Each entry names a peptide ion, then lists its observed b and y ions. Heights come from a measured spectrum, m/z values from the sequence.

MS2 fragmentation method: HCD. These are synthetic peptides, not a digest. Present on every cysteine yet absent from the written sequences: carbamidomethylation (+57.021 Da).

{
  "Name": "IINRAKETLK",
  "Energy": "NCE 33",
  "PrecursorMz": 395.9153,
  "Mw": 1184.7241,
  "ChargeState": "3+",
  "peaks": [[959.563,2,"y8"],[926.542,16,"b8"],[825.494,3,"b7"],[696.452,2,"b6"],[689.419,3,"y6"],[618.382,2,"y5"],[536.827,100,"y9(2+)"],[497.319,4,"b4"],[490.287,5,"y4"],[480.285,48,"y8(2+)"],[463.775,7,"b8(2+)"],[423.264,2,"y7(2+)"],[413.251,2,"b7(2+)"],[361.245,8,"y3"],[260.197,12,"y2"],[249.163,1,"b4(2+)"],[227.175,2,"b2"],[147.113,43,"y1"]]
}

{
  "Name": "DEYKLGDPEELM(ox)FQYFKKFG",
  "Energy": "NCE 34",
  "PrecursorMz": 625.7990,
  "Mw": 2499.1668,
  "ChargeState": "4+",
  "peaks": [[1211.592,2,"y9"],[1176.505,2,"b10"],[1064.556,10,"y8"],[1047.463,6,"b9"],[982.977,6,"y16(2+)"],[926.435,5,"y15(2+)"],[917.488,7,"y7"],[840.411,18,"y13(2+)"],[821.368,51,"b7"],[791.884,10,"y12(2+)"],[789.429,21,"y6"],[752.706,2,"y18(3+)"],[727.363,21,"y11(2+)"],[706.341,13,"b6"],[698.352,4,"y17(3+)"],[662.842,19,"y10(2+)"],[649.319,14,"b5"],[626.366,47,"y5"],[606.299,23,"y9(2+)"],[560.609,31,"y13(3+)"],[536.235,8,"b4"],[532.782,19,"y8(2+)"],[479.298,29,"y4"],[459.714,2,"b8(2+)"],[459.248,6,"y7(2+)"],[442.230,10,"y10(3+)"],[411.187,7,"b7(2+)"],[408.140,13,"b3"],[395.218,7,"y6(2+)"],[351.203,61,"y3"],[313.687,5,"y5(2+)"],[245.077,100,"b2"],[223.108,46,"y2"]]
}

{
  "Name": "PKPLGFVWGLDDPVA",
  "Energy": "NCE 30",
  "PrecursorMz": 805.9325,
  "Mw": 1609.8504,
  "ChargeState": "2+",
  "peaks": [[1385.710,6,"y13"],[1325.689,60,"b12"],[1210.662,12,"b11"],[1095.635,11,"b10"],[982.551,8,"b9"],[925.529,22,"b8"],[872.415,14,"y8"],[761.409,12,"b14(2+)"],[739.450,36,"b7"],[711.874,13,"b13(2+)"],[686.336,10,"y7"],[663.348,56,"b12(2+)"],[640.382,18,"b6"],[605.835,11,"b11(2+)"],[493.313,3,"b5"],[436.292,4,"b4"],[401.203,10,"y4"],[286.176,100,"y3"],[226.155,36,"b2"],[189.123,7,"y2"]]
}

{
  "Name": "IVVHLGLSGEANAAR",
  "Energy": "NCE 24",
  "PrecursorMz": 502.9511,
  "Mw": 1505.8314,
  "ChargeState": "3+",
  "peaks": [[1076.610,3,"b11"],[1058.559,6,"y11"],[1005.573,18,"b10"],[945.475,6,"y10"],[888.453,1,"y9"],[876.530,12,"b9"],[819.509,13,"b8"],[775.369,18,"y8"],[732.477,32,"b7"],[697.381,25,"y14(2+)"],[688.337,29,"y7"],[647.847,55,"y13(2+)"],[631.316,20,"y6"],[619.393,24,"b6"],[598.313,8,"y12(2+)"],[595.830,2,"b12(2+)"],[562.371,8,"b5"],[538.809,4,"b11(2+)"],[529.783,1,"y11(2+)"],[503.290,28,"b10(2+)"],[502.273,100,"y5"],[449.287,7,"b4"],[438.769,5,"b9(2+)"],[431.236,58,"y4"],[410.258,6,"b8(2+)"],[388.188,13,"y8(2+)"],[366.742,2,"b7(2+)"],[344.672,7,"y7(2+)"],[317.193,22,"y3"],[316.162,2,"y6(2+)"],[310.200,3,"b6(2+)"],[251.640,10,"y5(2+)"],[246.156,13,"y2"],[216.122,3,"y4(2+)"],[213.160,23,"b2"],[175.119,6,"y1"]]
}

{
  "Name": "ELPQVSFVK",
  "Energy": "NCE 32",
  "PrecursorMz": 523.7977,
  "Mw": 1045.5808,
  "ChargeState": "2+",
  "peaks": [[804.461,30,"y7"],[707.409,11,"y6"],[579.350,17,"y5"],[480.282,12,"y4"],[402.734,100,"y7(2+)"],[393.250,3,"y3"],[246.181,3,"y2"],[243.134,6,"b2"],[147.113,9,"y1"]]
}

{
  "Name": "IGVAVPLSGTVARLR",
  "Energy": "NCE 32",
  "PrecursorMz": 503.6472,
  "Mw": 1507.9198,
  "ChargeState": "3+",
  "peaks": [[1069.648,3,"y10"],[859.511,2,"y8"],[698.425,45,"y14(2+)"],[669.914,11,"y13(2+)"],[620.380,40,"y12(2+)"],[584.862,20,"y11(2+)"],[535.327,100,"y10(2+)"],[486.801,2,"y9(2+)"],[440.287,1,"b5"],[430.259,2,"y8(2+)"],[341.218,7,"b4"],[270.181,7,"b3"],[175.119,3,"y1"],[171.113,10,"b2"]]
}

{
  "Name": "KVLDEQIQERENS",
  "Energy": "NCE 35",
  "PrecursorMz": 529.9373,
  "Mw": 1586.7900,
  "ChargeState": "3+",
  "peaks": [[875.422,19,"y7"],[826.467,9,"b7"],[762.338,100,"y6"],[741.881,3,"b12(2+)"],[730.355,5,"y12(2+)"],[713.383,62,"b6"],[684.859,3,"b11(2+)"],[634.279,65,"y5"],[620.338,3,"b10(2+)"],[585.324,27,"b5"],[505.237,23,"y4"],[456.282,34,"b4"],[438.215,2,"y7(2+)"],[381.672,3,"y6(2+)"],[357.195,6,"b6(2+)"],[341.255,31,"b3"],[293.166,5,"b5(2+)"],[228.171,14,"b2"],[220.093,6,"y2"],[106.050,30,"y1"]]
}

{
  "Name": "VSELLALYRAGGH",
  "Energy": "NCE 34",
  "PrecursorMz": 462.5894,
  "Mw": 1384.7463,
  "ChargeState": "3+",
  "peaks": [[1070.611,7,"y10"],[1045.604,1,"b9"],[957.526,38,"y9"],[844.442,100,"y8"],[773.405,55,"y7"],[660.321,53,"y6"],[643.846,4,"y12(2+)"],[600.330,3,"y11(2+)"],[535.809,10,"y10(2+)"],[497.258,14,"y5"],[479.267,33,"y9(2+)"],[429.234,1,"b4"],[422.725,42,"y8(2+)"],[387.206,22,"y7(2+)"],[341.157,9,"y4"],[330.664,5,"y6(2+)"],[316.150,6,"b3"],[270.120,6,"y3"],[213.098,7,"y2"],[187.108,23,"b2"],[156.077,31,"y1"]]
}

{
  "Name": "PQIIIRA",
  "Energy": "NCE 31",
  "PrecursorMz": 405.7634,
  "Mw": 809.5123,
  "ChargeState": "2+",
  "peaks": [[713.467,85,"y6"],[585.408,100,"y5"],[472.324,51,"y4"],[359.240,13,"y3"],[339.203,9,"b3"],[246.156,9,"y2"],[226.119,59,"b2"]]
}